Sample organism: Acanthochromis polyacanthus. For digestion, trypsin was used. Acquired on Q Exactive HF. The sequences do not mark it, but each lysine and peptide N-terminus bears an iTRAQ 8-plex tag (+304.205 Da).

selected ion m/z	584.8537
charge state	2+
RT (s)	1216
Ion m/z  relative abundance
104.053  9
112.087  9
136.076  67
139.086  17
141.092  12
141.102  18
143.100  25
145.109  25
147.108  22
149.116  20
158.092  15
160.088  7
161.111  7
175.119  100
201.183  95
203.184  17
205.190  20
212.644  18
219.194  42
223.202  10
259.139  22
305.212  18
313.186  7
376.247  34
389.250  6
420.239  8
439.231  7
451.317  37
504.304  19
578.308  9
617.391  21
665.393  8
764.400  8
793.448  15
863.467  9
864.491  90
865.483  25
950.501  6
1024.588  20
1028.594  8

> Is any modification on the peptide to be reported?
No reportable modification.

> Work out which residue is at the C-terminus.
That is arginine (R).

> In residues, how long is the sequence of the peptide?
A total of 7 residues.

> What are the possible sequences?
1) AQLIYTR, 99%

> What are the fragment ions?
m/z 112.087: imm. R-NH3
m/z 136.076: imm. Y
m/z 158.092: y1-NH3+
m/z 175.119: y1+
m/z 259.139: y2-NH3+
m/z 305.212: cleaved tag
m/z 376.247: b1+
m/z 439.231: y3+
m/z 504.304: b2+
m/z 617.391: b3+
m/z 665.393: y5+
m/z 793.448: y6+